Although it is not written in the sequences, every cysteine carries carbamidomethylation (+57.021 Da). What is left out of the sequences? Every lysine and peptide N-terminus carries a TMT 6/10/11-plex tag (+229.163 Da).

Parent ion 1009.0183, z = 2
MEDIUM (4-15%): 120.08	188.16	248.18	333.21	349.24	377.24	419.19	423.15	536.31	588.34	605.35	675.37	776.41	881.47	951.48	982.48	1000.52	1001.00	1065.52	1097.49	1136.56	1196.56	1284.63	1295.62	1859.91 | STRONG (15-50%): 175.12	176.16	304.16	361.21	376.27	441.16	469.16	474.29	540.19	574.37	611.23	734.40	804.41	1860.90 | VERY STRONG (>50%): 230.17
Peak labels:
mz,ion
376.27,y1+ +K
574.37,y3+ +PT
734.40,y4+ +C
881.47,y5+ +F
361.21,b1+ +M
474.29,b2+ +L
588.34,b3+ +N
675.37,b4+ +S
804.41,b5+ +E
951.48,b6+ +F
1065.52,b7+ +N
1136.56,b8+ +A
333.21,a1+
776.41,a5+
120.08,immonium F
230.17,intact tag
Match: MLNSEFNAFCPTK (confident)
Elemental formula: C84[13C]8H143N19[15N]2O25S2
Error: +0.3 ppm
Bond coverage: 11 of 12
From protein: GST C-terminal domain-containing protein (NEMVEDRAFT_v1g131971, A7SU84)
Measured neutral mass: 2016.022 Da
Order taken from the database: P11-T12

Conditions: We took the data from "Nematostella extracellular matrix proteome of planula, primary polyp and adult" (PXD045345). This one is from Nematostella vectensis. The proteins had been digested by trypsin. The instrument in this experiment was Q Exactive.